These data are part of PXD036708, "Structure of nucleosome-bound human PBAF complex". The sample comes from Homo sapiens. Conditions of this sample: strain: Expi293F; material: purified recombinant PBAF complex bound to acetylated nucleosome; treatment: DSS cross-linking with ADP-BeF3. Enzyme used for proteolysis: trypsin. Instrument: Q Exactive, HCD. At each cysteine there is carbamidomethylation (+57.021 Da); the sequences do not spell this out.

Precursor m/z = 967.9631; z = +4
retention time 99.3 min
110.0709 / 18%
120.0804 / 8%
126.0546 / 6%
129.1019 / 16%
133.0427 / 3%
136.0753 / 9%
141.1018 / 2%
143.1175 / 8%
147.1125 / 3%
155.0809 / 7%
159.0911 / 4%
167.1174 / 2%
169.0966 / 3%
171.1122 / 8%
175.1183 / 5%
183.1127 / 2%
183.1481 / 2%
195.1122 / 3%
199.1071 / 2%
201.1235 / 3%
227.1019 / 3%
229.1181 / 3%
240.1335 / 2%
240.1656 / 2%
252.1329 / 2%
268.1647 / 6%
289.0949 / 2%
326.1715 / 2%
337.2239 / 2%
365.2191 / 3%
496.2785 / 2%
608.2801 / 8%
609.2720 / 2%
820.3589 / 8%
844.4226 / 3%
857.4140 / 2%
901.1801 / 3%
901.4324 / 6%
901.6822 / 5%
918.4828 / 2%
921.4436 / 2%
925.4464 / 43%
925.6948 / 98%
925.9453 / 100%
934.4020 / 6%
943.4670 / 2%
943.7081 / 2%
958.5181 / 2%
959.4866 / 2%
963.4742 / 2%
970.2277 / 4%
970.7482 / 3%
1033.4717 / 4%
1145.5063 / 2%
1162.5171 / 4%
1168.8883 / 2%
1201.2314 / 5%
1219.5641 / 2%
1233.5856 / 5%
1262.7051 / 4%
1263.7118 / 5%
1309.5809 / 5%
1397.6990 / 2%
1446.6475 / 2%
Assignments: y1 = 175.1183 | y5 = 608.2801 | y7 = 820.3589 | y8 = 934.4020 | y9 = 1033.4717 | y10 = 1162.5171 | y11 = 1309.5809 | y12 = 1446.6475 | y19^2 = 1145.5063 | y30^3 = 1168.8883 | y31^3 = 1201.2314 | y31^4 = 901.1801 | y32^3 = 1233.5856 | b2 = 171.1122 | b3 = 268.1647 | b4 = 365.2191 | a2 = 143.1175 | a4 = 337.2239 | PPG internal = 252.1329 | PGIVE internal = 496.2785 | immonium H = 110.0709 | immonium F = 120.0804 | immonium C(cam) = 133.0427 | immonium W = 159.0911 | y31^4 M+1 = 901.4324 | y31^4 M+2 = 901.6822
Leading candidate: VAPPPGIVEIDSEKFACQWLNAHFEVNPDCSVSR (strong)
Mods: only the fixed ones
Chemical formula: C171H258N46O53S2
Calculated monoisotopic mass: 3867.8349 Da
Mass error: -3.0 ppm
Matched intensity: 27%
Bonds covered: 12 of 33
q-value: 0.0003
Protein match: AT-rich interactive domain-containing protein 2 (ARID2, Q68CP9)
Observed mass: 3867.823 Da
Specificity: one end was not made by the enzyme
Residues the ladder does not order: V1-A2, P5-F15, A16-A22, P28-D29, C30-S33